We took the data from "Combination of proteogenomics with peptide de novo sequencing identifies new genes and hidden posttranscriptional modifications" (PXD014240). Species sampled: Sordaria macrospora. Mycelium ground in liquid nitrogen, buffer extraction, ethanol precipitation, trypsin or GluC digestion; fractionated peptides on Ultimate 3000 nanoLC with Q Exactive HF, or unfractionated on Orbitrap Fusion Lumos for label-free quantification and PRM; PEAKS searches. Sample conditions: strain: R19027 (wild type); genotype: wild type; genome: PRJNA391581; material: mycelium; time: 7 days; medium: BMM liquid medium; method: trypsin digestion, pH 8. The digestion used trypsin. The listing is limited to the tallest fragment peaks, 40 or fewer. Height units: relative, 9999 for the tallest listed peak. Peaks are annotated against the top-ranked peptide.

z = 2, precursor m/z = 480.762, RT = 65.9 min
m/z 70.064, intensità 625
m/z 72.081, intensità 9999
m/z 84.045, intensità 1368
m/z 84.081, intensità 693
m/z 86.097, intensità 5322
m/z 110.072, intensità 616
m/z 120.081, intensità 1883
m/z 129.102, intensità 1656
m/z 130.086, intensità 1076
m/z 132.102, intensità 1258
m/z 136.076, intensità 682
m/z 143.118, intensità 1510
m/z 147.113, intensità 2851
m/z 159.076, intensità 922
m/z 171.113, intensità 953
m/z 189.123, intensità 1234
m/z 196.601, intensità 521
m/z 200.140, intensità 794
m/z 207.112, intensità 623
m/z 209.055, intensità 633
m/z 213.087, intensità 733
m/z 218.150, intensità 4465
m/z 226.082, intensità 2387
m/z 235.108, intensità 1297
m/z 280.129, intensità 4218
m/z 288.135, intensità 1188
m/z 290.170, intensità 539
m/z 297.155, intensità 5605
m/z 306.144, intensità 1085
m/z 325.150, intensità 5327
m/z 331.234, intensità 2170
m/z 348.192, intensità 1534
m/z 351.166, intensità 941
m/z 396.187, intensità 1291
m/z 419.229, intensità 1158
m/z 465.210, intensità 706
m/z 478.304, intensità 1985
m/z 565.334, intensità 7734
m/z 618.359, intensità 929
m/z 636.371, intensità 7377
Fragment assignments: y(1) 147.113, y(2) 218.150, y(3) 331.234, y(4) 478.304, y(5) 565.334, y(6) 636.371, b(2) 226.082, b(3) 325.150, b(4) 396.187, y(1)-H2O 129.102, y(1)-NH3 130.086, y(2)-H2O 200.140, y(6)-H2O 618.359, b(2)-NH3 209.055, b(5)-H2O 465.210, a(1) 84.045, a(3) 297.155, int VA-CO 143.118, int AS 159.076, int VA 171.113, int SF-CO 207.112, int SF 235.108, int ASF-H2O 288.135, int ASF 306.144, int SFL 348.192, int ASFL 419.229, V immonium 72.081, K-NH3 immonium 84.081, L/I immonium 86.097, F immonium 120.081
Top candidate: [-17.0265]-QNVASFLAK (prob. 99%)
Calculated mass: 959.5076 Da
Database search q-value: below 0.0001
Protein match: Cryptochrome DASH (SMACR_01274, A0A8S8ZWB4)
Position in protein: 447-455
Species: Sordaria macrospora
Measured neutral mass: 959.509 Da